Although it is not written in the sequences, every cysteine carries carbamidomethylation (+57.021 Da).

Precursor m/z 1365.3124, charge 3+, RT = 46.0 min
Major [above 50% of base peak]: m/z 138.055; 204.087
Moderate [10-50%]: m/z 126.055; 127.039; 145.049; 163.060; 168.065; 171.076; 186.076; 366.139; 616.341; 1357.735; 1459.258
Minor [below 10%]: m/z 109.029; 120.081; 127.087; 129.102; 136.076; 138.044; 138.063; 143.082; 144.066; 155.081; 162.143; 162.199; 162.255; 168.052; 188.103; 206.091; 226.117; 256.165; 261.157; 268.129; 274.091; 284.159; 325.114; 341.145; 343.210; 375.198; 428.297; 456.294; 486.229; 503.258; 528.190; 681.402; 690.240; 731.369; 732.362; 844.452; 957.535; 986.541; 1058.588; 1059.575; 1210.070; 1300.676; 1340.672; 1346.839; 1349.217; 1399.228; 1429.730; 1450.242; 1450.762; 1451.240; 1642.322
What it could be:
- VSRIPQGTFSNLEN[Glycan:HexNAc2Hex6]LTLLDLQNNK as its M+1 isotope (0.90)
PTMs: an N-glycan of composition HexNAc2Hex6 on N14
Bonds covered: 13 of 23
Measured neutral mass: 4092.915 Da (M+1 peak)
Marked peaks: 120.081 (Imm-F); 129.102 (y1-H2O); 138.055 (HexNAc fragment); 144.066 (HexNAc fragment); 168.065 (HexNAc-2H2O); 186.076 (HexNAc-H2O); 188.103 (y3^2+); 204.087 (HexNAc); 226.117 (internal PQ); 261.157 (y2); 343.210 (b3); 366.139 (HexHexNAc); 375.198 (y3); 428.297 (a4); 456.294 (b4); 486.229 (y4-NH3); 503.258 (y4); 528.190 (Hex2HexNAc); 616.341 (y5); 681.402 (b6); 731.369 (y6); 844.452 (y7); 957.535 (y8); 986.541 (b9); 1058.588 (y9); 1357.735 (Y0^2+); 1429.730 (b13); 1459.258 (Y1^2+)

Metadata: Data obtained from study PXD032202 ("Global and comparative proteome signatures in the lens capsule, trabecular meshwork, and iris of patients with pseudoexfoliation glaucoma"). Sample origin: Homo sapiens. Recorded for this sample: clinical group: pseudoexfoliation glaucoma. Digestion of the proteins employed trypsin. Acquisition: HCD on Q Exactive.